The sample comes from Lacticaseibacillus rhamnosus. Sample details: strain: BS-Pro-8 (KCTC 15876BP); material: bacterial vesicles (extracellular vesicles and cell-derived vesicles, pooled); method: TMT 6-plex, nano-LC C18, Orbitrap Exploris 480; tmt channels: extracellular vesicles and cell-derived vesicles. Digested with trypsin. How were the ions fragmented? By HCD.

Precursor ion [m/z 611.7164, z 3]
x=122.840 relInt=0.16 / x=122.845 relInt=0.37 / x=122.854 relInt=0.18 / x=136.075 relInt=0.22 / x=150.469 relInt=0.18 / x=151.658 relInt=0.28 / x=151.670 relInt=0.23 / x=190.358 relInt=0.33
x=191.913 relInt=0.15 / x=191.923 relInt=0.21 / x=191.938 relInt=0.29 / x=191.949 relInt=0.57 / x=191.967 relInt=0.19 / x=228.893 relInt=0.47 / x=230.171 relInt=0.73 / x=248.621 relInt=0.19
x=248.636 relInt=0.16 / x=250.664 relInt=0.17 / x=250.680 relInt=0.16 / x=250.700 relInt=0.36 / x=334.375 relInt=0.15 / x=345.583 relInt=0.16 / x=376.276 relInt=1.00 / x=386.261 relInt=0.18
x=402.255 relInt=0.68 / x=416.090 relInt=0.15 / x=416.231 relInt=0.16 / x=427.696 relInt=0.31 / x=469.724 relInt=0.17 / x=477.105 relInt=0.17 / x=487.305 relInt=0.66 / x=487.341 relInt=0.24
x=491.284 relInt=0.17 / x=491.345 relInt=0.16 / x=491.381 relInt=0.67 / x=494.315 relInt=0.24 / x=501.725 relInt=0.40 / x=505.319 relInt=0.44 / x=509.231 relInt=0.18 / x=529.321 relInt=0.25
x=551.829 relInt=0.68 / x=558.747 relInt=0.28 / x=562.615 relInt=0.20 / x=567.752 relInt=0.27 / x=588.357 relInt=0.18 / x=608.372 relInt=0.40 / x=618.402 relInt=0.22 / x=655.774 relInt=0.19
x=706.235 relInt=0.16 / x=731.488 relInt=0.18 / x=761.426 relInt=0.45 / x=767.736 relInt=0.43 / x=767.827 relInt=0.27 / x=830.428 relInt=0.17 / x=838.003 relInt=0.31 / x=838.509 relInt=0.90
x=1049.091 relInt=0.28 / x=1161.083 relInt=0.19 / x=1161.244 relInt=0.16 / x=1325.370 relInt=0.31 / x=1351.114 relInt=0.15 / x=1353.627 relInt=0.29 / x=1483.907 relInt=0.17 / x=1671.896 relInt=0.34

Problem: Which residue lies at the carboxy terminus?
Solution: Lysine (K)

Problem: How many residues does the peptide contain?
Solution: The peptide is 10 residues long.

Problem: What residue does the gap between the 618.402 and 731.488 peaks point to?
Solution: Peak-to-peak difference 113.086; matches leucine or isoleucine (L/I), residue mass 113.084.

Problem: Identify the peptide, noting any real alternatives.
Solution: (+229.16)-TK(+229.16)DIADLIEK(+229.16), 99%

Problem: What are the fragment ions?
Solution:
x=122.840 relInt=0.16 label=? / x=122.845 relInt=0.37 label=? / x=122.854 relInt=0.18 label=? / x=136.075 relInt=0.22 label=? / x=150.469 relInt=0.18 label=? / x=151.658 relInt=0.28 label=? / x=151.670 relInt=0.23 label=? / x=190.358 relInt=0.33 label=?
x=191.913 relInt=0.15 label=? / x=191.923 relInt=0.21 label=? / x=191.938 relInt=0.29 label=? / x=191.949 relInt=0.57 label=? / x=191.967 relInt=0.19 label=? / x=228.893 relInt=0.47 label=? / x=230.171 relInt=0.73 label=cleaved tag / x=248.621 relInt=0.19 label=?
x=248.636 relInt=0.16 label=? / x=250.664 relInt=0.17 label=? / x=250.680 relInt=0.16 label=? / x=250.700 relInt=0.36 label=? / x=334.375 relInt=0.15 label=? / x=345.583 relInt=0.16 label=? / x=376.276 relInt=1.00 label=y1+ / x=386.261 relInt=0.18 label=?
x=402.255 relInt=0.68 label=b3++ / x=416.090 relInt=0.15 label=? / x=416.231 relInt=0.16 label=? / x=427.696 relInt=0.31 label=? / x=469.724 relInt=0.17 label=? / x=477.105 relInt=0.17 label=? / x=487.305 relInt=0.66 label=y2-H2O+ / x=487.341 relInt=0.24 label=?
x=491.284 relInt=0.17 label=? / x=491.345 relInt=0.16 label=? / x=491.381 relInt=0.67 label=? / x=494.315 relInt=0.24 label=b5++ / x=501.725 relInt=0.40 label=? / x=505.319 relInt=0.44 label=y2+ / x=509.231 relInt=0.18 label=? / x=529.321 relInt=0.25 label=?
x=551.829 relInt=0.68 label=b6++ / x=558.747 relInt=0.28 label=? / x=562.615 relInt=0.20 label=? / x=567.752 relInt=0.27 label=? / x=588.357 relInt=0.18 label=? / x=608.372 relInt=0.40 label=b7++ / x=618.402 relInt=0.22 label=y3+ / x=655.774 relInt=0.19 label=?
x=706.235 relInt=0.16 label=? / x=731.488 relInt=0.18 label=y4+ / x=761.426 relInt=0.45 label=? / x=767.736 relInt=0.43 label=? / x=767.827 relInt=0.27 label=? / x=830.428 relInt=0.17 label=? / x=838.003 relInt=0.31 label=? / x=838.509 relInt=0.90 label=?
x=1049.091 relInt=0.28 label=? / x=1161.083 relInt=0.19 label=? / x=1161.244 relInt=0.16 label=? / x=1325.370 relInt=0.31 label=? / x=1351.114 relInt=0.15 label=? / x=1353.627 relInt=0.29 label=? / x=1483.907 relInt=0.17 label=? / x=1671.896 relInt=0.34 label=?

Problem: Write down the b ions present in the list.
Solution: b3, b5, b6 and b7.